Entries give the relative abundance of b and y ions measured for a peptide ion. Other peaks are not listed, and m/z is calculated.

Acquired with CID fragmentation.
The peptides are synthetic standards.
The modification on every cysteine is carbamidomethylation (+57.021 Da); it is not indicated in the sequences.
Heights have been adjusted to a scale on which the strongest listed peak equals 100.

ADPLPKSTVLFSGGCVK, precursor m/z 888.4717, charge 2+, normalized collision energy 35
• 284.124   1 "b3"
• 397.208   1 "b4"
• 406.212   1 "y3"
• 434.223   1 "y8²⁺"
• 455.256   1 "b9²⁺"
• 463.233   1 "y4"
• 494.261   1 "b5"
• 511.798   1 "b10²⁺"
• 520.255   1 "y5"
• 534.281   1 "y10²⁺"
• 577.797   1 "y11²⁺"
• 585.332   1 "b11²⁺"
• 607.287   2 "y6"
• 622.356   1 "b6"
• 641.845   1 "y12²⁺"
• 690.371   28 "y13²⁺"
• 709.388   1 "b7"
• 746.913   1 "y14²⁺"
• 754.355   3 "y7"
• 765.885   1 "b15²⁺"
• 795.440   100 "y15²⁺"
• 810.436   1 "b8"
• 815.419   1 "b16²⁺"
• 867.439   4 "y8"
• 909.504   1 "b9"
• 966.508   1 "y9"
• 1022.588   1 "b10"
• 1067.555   3 "y10"
• 1154.587   5 "y11"
• 1169.656   1 "b11"
• 1256.688   1 "b12"
• 1282.682   1 "y12"
• 1313.710   1 "b13"
• 1370.731   1 "b14"
• 1379.735   9 "y13"
• 1492.819   1 "y14"
• 1530.762   1 "b15"
• 1589.872   1 "y15"
• 1629.830   1 "b16"

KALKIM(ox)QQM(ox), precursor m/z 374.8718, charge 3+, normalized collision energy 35
• 157.115   1 "b3²⁺"
• 166.053   29 "y1"
• 200.139   1 "b2"
• 221.163   1 "b4²⁺"
• 277.705   3 "b5²⁺"
• 294.112   2 "y2"
• 313.223   6 "b3"
• 351.223   10 "b6²⁺"
• 415.252   36 "b7²⁺"
• 422.170   2 "y3"
• 441.318   1 "b4"
• 462.238   6 "y7²⁺"
• 479.281   100 "b8²⁺"
• 497.757   5 "y8²⁺"
• 554.402   1 "b5"
• 569.206   1 "y4"
• 682.290   1 "y5"
• 701.438   1 "b6"
• 810.385   1 "y6"
• 829.496   1 "b7"

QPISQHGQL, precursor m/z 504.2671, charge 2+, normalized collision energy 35
• 226.119   1 "b2"
• 260.160   1 "y2"
• 317.182   3 "y3"
• 335.169   4 "y6²⁺"
• 339.203   1 "b3"
• 346.180   1 "b6²⁺"
• 374.690   5 "b7²⁺"
• 391.711   14 "y7²⁺"
• 426.235   1 "b4"
• 438.720   7 "b8²⁺"
• 440.238   1 "y8²⁺"
• 454.241   10 "y4"
• 554.293   1 "b5"
• 582.299   6 "y5"
• 669.331   100 "y6"
• 691.352   1 "b6"
• 748.374   1 "b7"
• 782.416   3 "y7"
• 876.432   1 "b8"
• 879.468   1 "y8"

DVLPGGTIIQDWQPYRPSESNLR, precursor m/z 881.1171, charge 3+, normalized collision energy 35
• 288.203   1 "y2"
• 328.187   3 "b3"
• 353.180   1 "y6²⁺"
• 425.239   1 "b4"
• 479.757   1 "y8²⁺"
• 482.261   1 "b5"
• 489.278   1 "y4"
• 539.282   1 "b6"
• 561.289   1 "y9²⁺"
• 609.815   7 "y10²⁺"
• 640.330   1 "b7"
• 673.844   2 "y11²⁺"
• 753.414   1 "b8"
• 766.884   10 "y12²⁺"
• 802.405   1 "y7"
• 824.397   4 "y13²⁺"
• 866.498   1 "b9"
• 888.427   1 "y14²⁺"
• 920.473   1 "b16²⁺"
• 944.969   10 "y15²⁺"
• 994.557   1 "b10"
• 1001.511   5 "y16²⁺"
• 1052.035   3 "y17²⁺"
• 1080.545   4 "y18²⁺"
• 1109.056   5 "y19²⁺"
• 1109.584   5 "b11"
• 1120.553   1 "b20²⁺"
• 1121.570   1 "y9"
• 1157.582   100 "y20²⁺"
• 1177.574   1 "b21²⁺"
• 1214.124   5 "y21²⁺"
• 1218.623   1 "y10"
• 1234.116   1 "b22²⁺"
• 1263.659   1 "y22²⁺"
• 1295.663   1 "b12"
• 1346.681   1 "y11"
• 1423.722   1 "b13"
• 1532.760   1 "y12"
• 1683.838   1 "b15"

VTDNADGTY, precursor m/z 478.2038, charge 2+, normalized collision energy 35
• 182.081   92 "y1"
• 201.123   2 "b2"
• 283.129   20 "y2"
• 316.150   3 "b3"
• 340.150   28 "y3"
• 430.193   13 "b4"
• 455.177   62 "y4"
• 501.230   56 "b5"
• 526.214   10 "y5"
• 616.257   47 "b6"
• 640.257   2 "y6"
• 673.279   12 "b7"
• 755.284   28 "y7"
• 774.326   100 "b8"
• 856.332   1 "y8"

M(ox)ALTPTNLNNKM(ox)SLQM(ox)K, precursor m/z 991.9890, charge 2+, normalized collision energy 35
• 294.148   4 "y2"
• 332.164   9 "b3"
• 422.207   4 "y3"
• 433.212   23 "b4"
• 506.252   3 "y8²⁺"
• 530.264   2 "b5"
• 535.291   5 "y4"
• 563.273   2 "y9²⁺"
• 622.323   20 "y5"
• 631.312   3 "b6"
• 676.837   2 "y11²⁺"
• 681.331   2 "b12²⁺"
• 727.361   5 "y12²⁺"
• 745.355   11 "b7"
• 769.358   18 "y6"
• 775.887   100 "y13²⁺"
• 781.389   2 "b14²⁺"
• 826.411   54 "y14²⁺"
• 845.419   6 "b15²⁺"
• 858.439   9 "b8"
• 882.953   24 "y15²⁺"
• 897.453   19 "y7"
• 918.936   58 "b16²⁺"
• 972.482   5 "b9"
• 1011.496   6 "y8"
• 1086.525   4 "b10"
• 1125.539   26 "y9"
• 1214.620   8 "b11"
• 1238.623   15 "y10"
• 1352.666   9 "y11"
• 1361.655   8 "b12"
• 1448.687   4 "b13"
• 1453.714   3 "y12"
• 1550.766   77 "y13"
• 1561.771   17 "b14"
• 1651.814   16 "y14"
• 1689.830   5 "b15"
• 1764.898   1 "y15"
• 1836.865   1 "b16"

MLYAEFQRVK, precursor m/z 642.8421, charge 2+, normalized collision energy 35
• 245.132   16 "b2"
• 246.181   4 "y2"
• 339.208   1 "y5²⁺"
• 402.282   13 "y3"
• 403.730   3 "y6²⁺"
• 408.195   21 "b3"
• 439.248   6 "y7²⁺"
• 479.232   7 "b4"
• 520.780   100 "y8²⁺"
• 530.341   19 "y4"
• 569.789   3 "b9²⁺"
• 577.322   20 "y9²⁺"
• 608.275   9 "b5"
• 677.409   52 "y5"
• 755.343   4 "b6"
• 806.452   47 "y6"
• 877.489   57 "y7"
• 883.402   2 "b7"
• 1039.503   15 "b8"
• 1040.552   57 "y8"
• 1138.571   22 "b9"
• 1153.636   4 "y9"

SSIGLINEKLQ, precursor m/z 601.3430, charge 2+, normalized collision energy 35
• 175.071   1 "b2"
• 260.160   10 "y2"
• 288.155   2 "b3"
• 316.174   1 "y5²⁺"
• 345.177   8 "b4"
• 388.255   17 "y3"
• 429.258   1 "y7²⁺"
• 458.261   29 "b5"
• 471.766   1 "b9²⁺"
• 514.311   67 "y9²⁺"
• 517.298   20 "y4"
• 528.308   3 "b10²⁺"
• 557.827   3 "y10²⁺"
• 571.345   27 "b6"
• 631.341   98 "y5"
• 685.388   6 "b7"
• 744.425   100 "y6"
• 814.430   9 "b8"
• 857.509   16 "y7"
• 914.531   47 "y8"
• 942.525   17 "b9"
• 1027.615   2 "y9"
• 1055.609   66 "b10"
• 1114.647   1 "y10"

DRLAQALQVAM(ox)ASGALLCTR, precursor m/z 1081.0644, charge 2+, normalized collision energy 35
• 385.219   7 "b3"
• 436.197   21 "y3"
• 456.257   11 "b4"
• 548.268   2 "y10²⁺"
• 549.281   31 "y4"
• 584.315   28 "b5"
• 607.322   2 "b11²⁺"
• 633.321   2 "y12²⁺"
• 655.352   26 "b6"
• 662.365   28 "y5"
• 686.356   3 "b13²⁺"
• 697.350   4 "y13²⁺"
• 733.403   18 "y6"
• 750.385   7 "b15²⁺"
• 768.436   50 "b7"
• 789.411   3 "y15²⁺"
• 790.424   67 "y7"
• 806.927   5 "b16²⁺"
• 853.440   4 "y16²⁺"
• 863.469   10 "b17²⁺"
• 877.456   66 "y8"
• 896.495   65 "b8"
• 943.485   12 "b18²⁺"
• 945.500   5 "y18²⁺"
• 948.493   78 "y9"
• 994.009   64 "b19²⁺"
• 995.563   100 "b9"
• 1066.600   60 "b10"
• 1095.529   18 "y10"
• 1166.566   61 "y11"
• 1213.636   19 "b11"
• 1265.634   39 "y12"
• 1284.673   18 "b12"
• 1371.705   15 "b13"
• 1393.693   28 "y13"
• 1428.726   8 "b14"
• 1499.763   16 "b15"
• 1506.777   25 "y14"
• 1577.814   16 "y15"
• 1612.848   17 "b16"
• 1705.872   5 "y16"
• 1725.932   23 "b17"
• 1776.910   7 "y17"
• 1885.962   3 "b18"
• 1889.994   11 "y18"
• 1987.010   15 "b19"

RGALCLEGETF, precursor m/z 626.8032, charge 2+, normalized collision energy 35
• 214.130   1 "b2"
• 267.134   100 "y2"
• 285.167   29 "b3"
• 336.187   1 "b6²⁺"
• 396.177   9 "y3"
• 398.251   2 "b4"
• 400.708   1 "b7²⁺"
• 429.219   4 "b8²⁺"
• 453.198   4 "y4"
• 493.740   29 "b9²⁺"
• 558.282   4 "b5"
• 582.241   12 "y5"
• 671.366   1 "b6"
• 695.325   1 "y6"
• 800.408   1 "b7"
• 855.355   1 "y7"
• 857.430   1 "b8"
• 968.439   22 "y8"
• 986.472   65 "b9"
• 1039.476   1 "y9"
• 1087.520   11 "b10"
• 1096.498   1 "y10"

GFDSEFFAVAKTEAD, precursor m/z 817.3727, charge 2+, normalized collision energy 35
• 320.124   1 "b3"
• 334.124   1 "y3"
• 367.190   1 "y7²⁺"
• 407.156   1 "b4"
• 435.172   4 "y4"
• 476.243   3 "y9²⁺"
• 536.199   3 "b5"
• 563.267   25 "y5"
• 600.290   3 "b11²⁺"
• 614.298   1 "y11²⁺"
• 634.304   41 "y6"
• 657.814   3 "y12²⁺"
• 683.267   6 "b6"
• 715.328   10 "y13²⁺"
• 715.335   10 "b13²⁺"
• 733.373   19 "y7"
• 750.854   21 "b14²⁺"
• 788.862   100 "y14²⁺"
• 804.410   14 "y8"
• 830.336   5 "b7"
• 901.373   12 "b8"
• 951.478   12 "y9"
• 1000.441   28 "b9"
• 1071.478   23 "b10"
• 1098.547   10 "y10"
• 1199.573   8 "b11"
• 1227.589   2 "y11"
• 1300.621   6 "b12"
• 1314.621   2 "y12"
• 1429.648   11 "y13"
• 1429.663   11 "b13"
• 1500.701   1 "b14"
• 1576.717   1 "y14"